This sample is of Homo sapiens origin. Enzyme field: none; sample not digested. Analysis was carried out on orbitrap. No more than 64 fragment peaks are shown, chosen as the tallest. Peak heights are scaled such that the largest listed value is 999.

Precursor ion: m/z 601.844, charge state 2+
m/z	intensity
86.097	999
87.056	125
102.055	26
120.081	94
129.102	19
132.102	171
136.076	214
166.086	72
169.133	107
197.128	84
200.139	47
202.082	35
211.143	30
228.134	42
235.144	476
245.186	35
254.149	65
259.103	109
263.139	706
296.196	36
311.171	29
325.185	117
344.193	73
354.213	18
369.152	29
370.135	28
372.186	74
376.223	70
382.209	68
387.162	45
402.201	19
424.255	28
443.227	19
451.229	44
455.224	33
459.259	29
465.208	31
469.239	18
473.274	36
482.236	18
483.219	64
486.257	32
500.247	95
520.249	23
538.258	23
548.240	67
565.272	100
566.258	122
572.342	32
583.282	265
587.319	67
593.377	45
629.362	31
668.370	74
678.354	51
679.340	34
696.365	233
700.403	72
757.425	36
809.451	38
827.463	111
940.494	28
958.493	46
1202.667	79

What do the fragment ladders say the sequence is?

The 2+ precursor at m/z 601.844 corresponds to a neutral mass of 1201.673 Da.

Reading the y ions from the C-terminus, with water plus a proton (19.018) as the start:
y1 132.102: +113.084 = L/I
y2 245.186: +113.084 = L/I
y(n) 827.463: +582.277 = an unassigned stretch
Gap between the last y ion and the whole peptide (MH+): 375.22 = an unassigned stretch

For the b series, read from the N-terminus and start from a proton (1.007):
b2 263.139: +262.132 = a gap that could be V + Y
b3 376.223: +113.084 = L/I
b4 473.274: +97.051 = P
b5 572.342: +99.068 = V
b6 629.362: +57.020 = G
b7 700.403: +71.041 = A
b8 757.425: +57.022 = G
b10 958.493: +201.068 = a gap that could be N + S
From the final b ion to the whole peptide (MH+ minus water): 226.18 = maybe L/I + L/I

So far the sequence reads [262.132 Da]LPVGAG[201.068 Da]LL, with masses in place of the unread parts. Leu and Ile weigh the same, so both are written L.

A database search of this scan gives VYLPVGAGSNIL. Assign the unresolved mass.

262.132 = VY (calculated 262.132)
201.068 = SN (calculated 201.075)
Calculated mass 1201.671 Da; observed 1201.673 Da.

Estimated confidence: 99%
Marked peaks:
y1 132.102
y2 245.186
y9 827.463
b2 263.139
b3 376.223
b4 473.274
b5 572.342
b6 629.362
b7 700.403
b8 757.425
b10 958.493
y5-NH3 486.257
y9-H2O 809.451
b10-H2O 940.494
a2 235.144
int PV-CO 169.133
int PV 197.128
int NI-CO 200.139
int SN 202.082
int LP 211.143
int NI 228.134
int PVG 254.149
int GSN 259.103
int PVGA 325.185
int GSNI 372.186
int PVGAG 382.209
int PVGAGS 469.239
imm(L/I) 86.097
imm(N) 87.056
imm(Y) 136.076